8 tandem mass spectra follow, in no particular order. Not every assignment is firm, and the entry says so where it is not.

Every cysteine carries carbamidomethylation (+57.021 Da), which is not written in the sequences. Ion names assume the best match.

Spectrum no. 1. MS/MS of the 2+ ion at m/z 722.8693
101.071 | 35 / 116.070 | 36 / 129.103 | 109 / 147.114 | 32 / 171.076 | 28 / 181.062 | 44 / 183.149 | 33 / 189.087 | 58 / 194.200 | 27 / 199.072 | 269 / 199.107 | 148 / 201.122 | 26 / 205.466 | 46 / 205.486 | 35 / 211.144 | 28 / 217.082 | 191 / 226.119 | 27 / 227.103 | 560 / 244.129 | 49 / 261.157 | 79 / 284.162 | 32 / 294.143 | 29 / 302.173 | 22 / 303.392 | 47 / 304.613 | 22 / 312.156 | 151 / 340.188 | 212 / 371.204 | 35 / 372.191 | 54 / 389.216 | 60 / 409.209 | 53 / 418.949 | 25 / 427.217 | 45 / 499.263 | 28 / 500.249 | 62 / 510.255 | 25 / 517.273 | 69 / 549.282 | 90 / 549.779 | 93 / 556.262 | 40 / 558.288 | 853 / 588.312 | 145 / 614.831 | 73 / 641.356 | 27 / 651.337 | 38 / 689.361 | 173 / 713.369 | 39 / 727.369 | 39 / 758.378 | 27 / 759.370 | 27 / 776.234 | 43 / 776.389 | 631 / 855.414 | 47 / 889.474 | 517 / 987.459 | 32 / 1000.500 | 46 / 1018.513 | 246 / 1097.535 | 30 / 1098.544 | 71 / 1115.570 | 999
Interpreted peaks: 1115.57 y10, 558.29 y10²⁺, 776.39 y7, 227.10 internal PE, 889.47 y8, 199.07 b2-H2O, 1018.51 y9, 340.19 internal LPE, 217.08 b2, 689.36 y6, 312.16 b3-H2O, 199.11 internal PE-CO, 588.31 y5, 129.10 y1-H2O, 549.78 y10-NH3²⁺, 549.28 y10-H2O²⁺, 261.16 y2, 614.83 y11²⁺, 1098.54 y10-NH3, 517.27 y4, 500.25 y4-NH3, 389.22 y3, 189.09 a2, 372.19 y3-NH3, 409.21 b4-H2O, 244.13 y2-NH3, 1000.50 y9-H2O, 427.22 b4, 556.26 b5, 651.34 b6-H2O, 371.20 y3-H2O, 101.07 Imm-Q, 183.15 internal LP-CO, 147.11 y1, 211.14 internal LP, 499.26 y4-H2O, 758.38 y7-H2O, 759.37 y7-NH3, 201.12 internal SL, 302.17 a3
Possible identities: {"ESLPELSTAQQNK": "99%"}
Elemental formula: C60H101N17O24
Calculated monoisotopic mass: 1443.7205 Da
Error: +2.4 ppm
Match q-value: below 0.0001

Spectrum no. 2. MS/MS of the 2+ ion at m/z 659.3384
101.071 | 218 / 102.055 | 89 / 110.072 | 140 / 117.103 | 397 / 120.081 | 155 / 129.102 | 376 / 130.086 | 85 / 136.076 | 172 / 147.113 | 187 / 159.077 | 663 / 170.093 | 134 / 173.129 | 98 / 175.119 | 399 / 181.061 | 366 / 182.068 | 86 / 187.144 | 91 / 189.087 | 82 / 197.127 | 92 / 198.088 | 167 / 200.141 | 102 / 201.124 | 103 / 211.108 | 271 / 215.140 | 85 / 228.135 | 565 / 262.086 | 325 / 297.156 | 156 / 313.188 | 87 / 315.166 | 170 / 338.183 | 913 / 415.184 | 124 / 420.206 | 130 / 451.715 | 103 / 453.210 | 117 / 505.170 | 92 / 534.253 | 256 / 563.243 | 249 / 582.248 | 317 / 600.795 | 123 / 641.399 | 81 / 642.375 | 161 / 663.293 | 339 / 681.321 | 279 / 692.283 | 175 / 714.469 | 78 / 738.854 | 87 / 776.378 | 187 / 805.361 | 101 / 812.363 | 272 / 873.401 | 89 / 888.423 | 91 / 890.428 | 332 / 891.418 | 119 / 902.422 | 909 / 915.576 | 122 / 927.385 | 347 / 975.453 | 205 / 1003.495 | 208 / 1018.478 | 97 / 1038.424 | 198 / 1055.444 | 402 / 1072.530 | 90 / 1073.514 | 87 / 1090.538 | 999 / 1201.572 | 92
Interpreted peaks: 1090.54 y10, 228.14 b2, 129.10 y1-H2O, 663.29 y6, 890.43 y8, 211.11 b2-NH3, 534.25 y5, 101.07 Imm-Q, 1003.50 y9, 776.38 y7, 147.11 y1, 315.17 b3, 297.16 b3-H2O, 420.21 y4, 600.80 y11-H2O²⁺, 200.14 a2, 1201.57 y11-NH3, 1072.53 y10-H2O, 102.06 Imm-E, 873.40 y8-NH3, 1073.51 y10-NH3, 130.09 y1-NH3
Possible identities: {"VQSLNIENGSEK": "99%"}
Elemental formula: C54H92N16O22
Calculated monoisotopic mass: 1316.6572 Da
Error: +3.8 ppm
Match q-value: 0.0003

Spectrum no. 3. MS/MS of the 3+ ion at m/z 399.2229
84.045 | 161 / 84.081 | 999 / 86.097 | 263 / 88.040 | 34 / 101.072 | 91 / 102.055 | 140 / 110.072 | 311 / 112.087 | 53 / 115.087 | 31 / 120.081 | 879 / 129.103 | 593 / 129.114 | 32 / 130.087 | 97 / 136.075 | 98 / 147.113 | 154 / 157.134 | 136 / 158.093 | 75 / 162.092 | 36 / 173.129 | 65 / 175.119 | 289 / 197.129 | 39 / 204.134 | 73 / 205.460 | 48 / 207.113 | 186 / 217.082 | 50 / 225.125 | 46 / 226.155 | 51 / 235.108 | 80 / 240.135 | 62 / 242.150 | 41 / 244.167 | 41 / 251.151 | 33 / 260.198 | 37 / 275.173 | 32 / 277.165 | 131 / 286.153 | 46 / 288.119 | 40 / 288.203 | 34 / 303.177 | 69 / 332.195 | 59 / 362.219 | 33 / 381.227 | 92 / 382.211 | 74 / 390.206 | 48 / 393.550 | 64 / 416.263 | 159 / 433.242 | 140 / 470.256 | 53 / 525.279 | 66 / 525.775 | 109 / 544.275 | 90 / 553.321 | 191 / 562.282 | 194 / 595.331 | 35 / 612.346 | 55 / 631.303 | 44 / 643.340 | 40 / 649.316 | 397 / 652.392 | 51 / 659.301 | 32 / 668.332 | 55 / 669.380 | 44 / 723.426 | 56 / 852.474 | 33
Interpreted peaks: 84.08 Imm-K-NH3, 120.08 b2-H2O²⁺, 110.07 Imm-H, 175.12 y1, 86.10 Imm-L/I, 553.32 y4, 84.05 Imm-E-H2O, 416.26 y3, 102.06 Imm-E, 277.17 y4²⁺, 525.78 y9-NH3²⁺, 101.07 Imm-Q, 544.28 b5, 158.09 y1-NH3, 303.18 y2, 525.28 y9-H2O²⁺, 393.55 prec-NH3³⁺, 240.14 b2-NH3, 723.43 y6, 470.26 y8²⁺, 112.09 Imm-R-NH3, 652.39 y5, 286.15 y2-NH3, 288.12 internal SEA, 643.34 b6, 362.22 y6²⁺, 852.47 y7, 129.11 Imm-R
Possible identities: {"KQSEAVHLQR": "99%"}
Elemental formula: C50H86N18O16
Calculated monoisotopic mass: 1194.6469 Da
Error: -0.0 ppm
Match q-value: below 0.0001

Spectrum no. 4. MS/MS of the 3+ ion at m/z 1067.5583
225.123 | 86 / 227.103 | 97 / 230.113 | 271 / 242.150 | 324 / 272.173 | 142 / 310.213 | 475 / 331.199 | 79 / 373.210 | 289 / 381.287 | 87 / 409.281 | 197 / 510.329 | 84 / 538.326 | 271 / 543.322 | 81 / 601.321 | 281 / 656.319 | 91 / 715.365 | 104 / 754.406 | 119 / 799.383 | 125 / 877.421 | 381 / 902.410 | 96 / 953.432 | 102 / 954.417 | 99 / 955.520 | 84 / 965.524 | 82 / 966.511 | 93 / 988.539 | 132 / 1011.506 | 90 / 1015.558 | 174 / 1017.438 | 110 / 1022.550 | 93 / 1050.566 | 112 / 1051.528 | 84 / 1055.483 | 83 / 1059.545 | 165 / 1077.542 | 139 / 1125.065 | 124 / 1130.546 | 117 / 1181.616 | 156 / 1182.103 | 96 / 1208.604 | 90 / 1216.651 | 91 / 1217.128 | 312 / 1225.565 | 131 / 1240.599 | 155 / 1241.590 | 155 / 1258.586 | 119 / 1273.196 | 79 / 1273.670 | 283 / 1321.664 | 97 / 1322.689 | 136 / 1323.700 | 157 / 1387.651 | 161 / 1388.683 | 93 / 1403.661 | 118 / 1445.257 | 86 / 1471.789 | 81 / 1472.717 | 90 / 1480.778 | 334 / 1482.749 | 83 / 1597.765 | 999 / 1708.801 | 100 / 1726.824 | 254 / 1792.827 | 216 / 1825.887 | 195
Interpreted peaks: 242.15 b2, 601.32 y5, 1322.69 y23²⁺, 715.37 y6, 1321.66 y11, 656.32 b6, 225.12 b2-NH3
Possible identities: {"IQADEVIAILDQEQQGKHELNINPKDEL": "60%", "none of these": "40%"}

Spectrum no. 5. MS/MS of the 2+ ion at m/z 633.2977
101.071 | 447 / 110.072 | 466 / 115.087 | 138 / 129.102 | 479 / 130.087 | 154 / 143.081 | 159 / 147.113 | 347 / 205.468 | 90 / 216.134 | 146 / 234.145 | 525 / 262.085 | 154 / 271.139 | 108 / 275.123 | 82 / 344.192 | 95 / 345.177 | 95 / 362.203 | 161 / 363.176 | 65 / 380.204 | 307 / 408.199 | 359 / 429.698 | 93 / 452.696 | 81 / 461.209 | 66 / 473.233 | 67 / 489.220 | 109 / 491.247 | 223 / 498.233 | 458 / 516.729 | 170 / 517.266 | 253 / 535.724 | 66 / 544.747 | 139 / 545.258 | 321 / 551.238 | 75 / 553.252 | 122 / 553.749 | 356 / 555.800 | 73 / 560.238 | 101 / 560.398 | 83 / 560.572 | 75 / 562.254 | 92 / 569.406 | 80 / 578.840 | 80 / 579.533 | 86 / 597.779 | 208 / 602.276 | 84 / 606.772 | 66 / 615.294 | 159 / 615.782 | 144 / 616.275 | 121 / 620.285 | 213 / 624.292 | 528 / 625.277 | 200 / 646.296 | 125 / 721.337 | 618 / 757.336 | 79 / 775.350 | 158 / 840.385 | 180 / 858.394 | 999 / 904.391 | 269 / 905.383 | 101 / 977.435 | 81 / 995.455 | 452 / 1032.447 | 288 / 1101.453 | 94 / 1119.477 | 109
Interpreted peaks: 858.39 y7, 721.34 y6, 624.29 prec-H2O²⁺, 234.15 y2, 129.10 y1-H2O, 110.07 Imm-H, 498.23 y8²⁺, 995.46 y8, 101.07 Imm-Q, 408.20 b4, 553.75 y9-NH3²⁺, 147.11 y1, 545.26 b5, 380.20 a4, 1032.45 b9, 904.39 b8, 517.27 a5, 491.25 y4, 620.29 y5, 597.78 y10²⁺, 840.39 y7-H2O, 516.73 b9²⁺, 362.20 y3, 143.08 b2, 775.35 b7, 130.09 y1-NH3, 216.13 y2-H2O, 115.09 a2, 646.30 b6, 553.25 y9-H2O²⁺, 489.22 y8-H2O²⁺, 1119.48 b10, 271.14 b3, 560.24 b10²⁺, 344.19 y3-H2O, 345.18 y3-NH3, 1101.45 b10-H2O, 429.70 y7²⁺, 562.25 y9²⁺, 602.28 y5-H2O, 275.12 internal HH, 977.44 y8-H2O, 452.70 b8²⁺, 757.34 b7-H2O, 551.24 b10-H2O²⁺, 473.23 y4-H2O
Possible identities: {"AAQHHTEEQSK": "99%"}
Elemental formula: C51H80N18O20
Calculated monoisotopic mass: 1264.5796 Da
Error: +1.0 ppm
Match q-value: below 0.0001

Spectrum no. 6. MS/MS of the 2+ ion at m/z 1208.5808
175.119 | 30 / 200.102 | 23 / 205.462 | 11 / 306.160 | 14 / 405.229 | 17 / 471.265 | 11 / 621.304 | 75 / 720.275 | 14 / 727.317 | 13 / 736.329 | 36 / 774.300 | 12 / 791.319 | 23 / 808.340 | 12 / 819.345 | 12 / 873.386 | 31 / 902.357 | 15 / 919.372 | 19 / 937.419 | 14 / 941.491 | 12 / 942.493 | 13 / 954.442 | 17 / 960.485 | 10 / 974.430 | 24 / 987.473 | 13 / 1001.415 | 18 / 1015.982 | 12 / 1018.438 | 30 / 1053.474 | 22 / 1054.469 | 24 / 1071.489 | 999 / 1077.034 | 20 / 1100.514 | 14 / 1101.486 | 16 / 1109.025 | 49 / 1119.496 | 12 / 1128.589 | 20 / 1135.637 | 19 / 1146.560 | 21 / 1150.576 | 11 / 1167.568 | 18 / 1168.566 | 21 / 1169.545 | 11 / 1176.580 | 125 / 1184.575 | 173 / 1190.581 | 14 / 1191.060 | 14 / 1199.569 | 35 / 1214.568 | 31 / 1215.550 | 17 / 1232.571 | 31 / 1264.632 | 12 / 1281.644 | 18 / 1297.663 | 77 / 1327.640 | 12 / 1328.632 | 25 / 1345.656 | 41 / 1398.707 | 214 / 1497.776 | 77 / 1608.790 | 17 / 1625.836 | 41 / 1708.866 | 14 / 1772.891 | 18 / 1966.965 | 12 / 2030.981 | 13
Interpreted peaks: 1071.49 y9, 1398.71 y12, 1184.58 y10, 1176.58 prec-CH4SO²⁺, 1497.78 y13, 1297.66 y11, 621.30 y5, 1109.03 y19²⁺, 1345.66 b12, 1625.84 y14, 736.33 y6, 1199.57 prec-H2O²⁺, 1232.57 b11, 1214.57 b11-H2O, 873.39 y7, 1018.44 b9, 175.12 y1, 1328.63 b12-NH3, 1054.47 y9-NH3, 974.43 y8, 200.10 b2, 791.32 b7, 1053.47 y9-H2O, 1077.03 y19-CH4SO²⁺, 919.37 b8, 1772.89 y15, 1001.42 b9-NH3, 405.23 y3, 1215.55 b11-NH3, 1608.79 y14-NH3, 954.44 b9-CH4SO, 1101.49 b10-H2O, 902.36 b8-NH3, 1100.51 y19-NH3²⁺, 1708.87 y15-CH4SO, 306.16 y2, 2030.98 y18, 727.32 b7-CH4SO, 987.47 y17²⁺, 1966.97 y18-CH4SO, 1015.98 y18²⁺, 1119.50 b10, 1327.64 b12-H2O, 774.30 b7-NH3
Possible identities: {"AQWGSNM(ox)QVTLIPTHDSEVMR": "99%"}
Elemental formula: C102H162N30O34S2
Calculated monoisotopic mass: 2415.1311 Da
Error: +6.6 ppm
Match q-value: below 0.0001

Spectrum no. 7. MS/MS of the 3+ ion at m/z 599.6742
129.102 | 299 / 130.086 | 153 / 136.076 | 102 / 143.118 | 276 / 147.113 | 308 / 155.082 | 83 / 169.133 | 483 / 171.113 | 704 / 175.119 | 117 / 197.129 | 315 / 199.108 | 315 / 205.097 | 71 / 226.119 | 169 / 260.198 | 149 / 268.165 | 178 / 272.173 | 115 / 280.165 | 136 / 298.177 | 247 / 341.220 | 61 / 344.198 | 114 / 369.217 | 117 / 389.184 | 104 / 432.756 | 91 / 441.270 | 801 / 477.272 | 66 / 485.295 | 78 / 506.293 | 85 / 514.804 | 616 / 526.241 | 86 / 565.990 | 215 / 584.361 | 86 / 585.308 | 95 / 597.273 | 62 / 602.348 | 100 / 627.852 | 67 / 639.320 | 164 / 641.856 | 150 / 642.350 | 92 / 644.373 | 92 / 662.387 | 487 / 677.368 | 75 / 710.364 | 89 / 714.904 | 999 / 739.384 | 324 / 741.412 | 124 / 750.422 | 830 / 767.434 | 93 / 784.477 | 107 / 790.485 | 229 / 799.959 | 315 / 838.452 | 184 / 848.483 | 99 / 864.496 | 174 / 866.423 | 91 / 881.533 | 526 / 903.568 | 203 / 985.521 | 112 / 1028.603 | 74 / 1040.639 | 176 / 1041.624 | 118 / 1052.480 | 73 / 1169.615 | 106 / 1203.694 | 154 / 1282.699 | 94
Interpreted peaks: 714.90 y12²⁺, 750.42 y13²⁺, 171.11 a2, 662.39 y6, 169.13 internal PV-CO, 739.38 b7-H2O, 199.11 b2, 799.96 y14²⁺, 197.13 internal PV, 147.11 y1, 129.10 y1-H2O, 298.18 b3, 790.49 y7, 565.99 y15³⁺, 903.57 y8, 268.17 internal PVA, 1040.64 y9, 226.12 internal PQ, 1203.69 y10, 130.09 y1-NH3, 260.20 y2, 280.17 b3-H2O, 741.41 y13-H2O²⁺, 369.22 b4, 389.18 internal PQY, 136.08 Imm-Y, 602.35 y10²⁺, 848.48 y15²⁺, 644.37 y6-H2O, 526.24 internal PQYH, 341.22 a4
Possible identities: {"TPVAPQYHLKPSAFLK": "99%"}
Elemental formula: C86H133N21O21
Calculated monoisotopic mass: 1795.9985 Da
Error: +1.3 ppm
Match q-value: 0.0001

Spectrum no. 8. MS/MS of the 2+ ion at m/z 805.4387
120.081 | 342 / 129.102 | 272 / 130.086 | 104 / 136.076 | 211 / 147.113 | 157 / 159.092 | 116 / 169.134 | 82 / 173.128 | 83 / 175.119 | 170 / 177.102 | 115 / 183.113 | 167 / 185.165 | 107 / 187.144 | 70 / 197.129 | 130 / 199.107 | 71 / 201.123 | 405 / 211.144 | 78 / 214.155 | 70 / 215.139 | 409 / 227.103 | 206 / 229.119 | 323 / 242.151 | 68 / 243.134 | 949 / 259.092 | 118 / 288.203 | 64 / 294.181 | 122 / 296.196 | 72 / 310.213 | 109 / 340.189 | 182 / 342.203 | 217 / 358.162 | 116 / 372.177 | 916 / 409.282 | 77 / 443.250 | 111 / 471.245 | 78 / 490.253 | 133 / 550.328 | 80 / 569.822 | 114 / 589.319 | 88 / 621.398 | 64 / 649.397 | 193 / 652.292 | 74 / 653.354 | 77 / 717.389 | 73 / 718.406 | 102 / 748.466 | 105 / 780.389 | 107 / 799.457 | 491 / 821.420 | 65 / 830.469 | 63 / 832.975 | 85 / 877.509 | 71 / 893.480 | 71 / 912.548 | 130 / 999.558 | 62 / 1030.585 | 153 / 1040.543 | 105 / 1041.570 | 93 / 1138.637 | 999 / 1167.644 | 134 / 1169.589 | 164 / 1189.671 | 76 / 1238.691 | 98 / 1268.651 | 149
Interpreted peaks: 201.12 a2, 120.08 Imm-F, 229.12 b2, 129.10 y1-H2O, 342.20 b3, 1169.59 y9, 147.11 y1, 1268.65 y10, 294.18 y2, 780.39 y6, 1040.54 y8, 130.09 y1-NH3, 652.29 y5, 717.39 b6, 893.48 y7, 830.47 b7
Possible identities: {"DIIVEFIKNEDFK": "90%"}
Elemental formula: C75H116N16O23
Calculated monoisotopic mass: 1608.8399 Da
Error: +14.2 ppm
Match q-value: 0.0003
Looks chimeric with: IEEVPELPLVVEDK [z=2] - 243.13 b2, 372.18 b3, 471.25 b4, 490.25 y4, 589.32 y5, 799.46 y7, 912.55 y8, 1138.64 y10

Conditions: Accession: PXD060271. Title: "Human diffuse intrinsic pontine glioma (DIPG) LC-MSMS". The sample is from Homo sapiens. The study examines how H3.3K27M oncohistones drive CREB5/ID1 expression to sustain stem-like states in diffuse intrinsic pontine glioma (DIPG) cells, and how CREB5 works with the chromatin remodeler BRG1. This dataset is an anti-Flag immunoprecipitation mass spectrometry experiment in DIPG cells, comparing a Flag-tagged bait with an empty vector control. Sample conditions: material: cells; extract: anti-Flag immunoprecipitation. Digestion was done with trypsin. Spectra were recorded on Q Exactive HF using HCD fragmentation.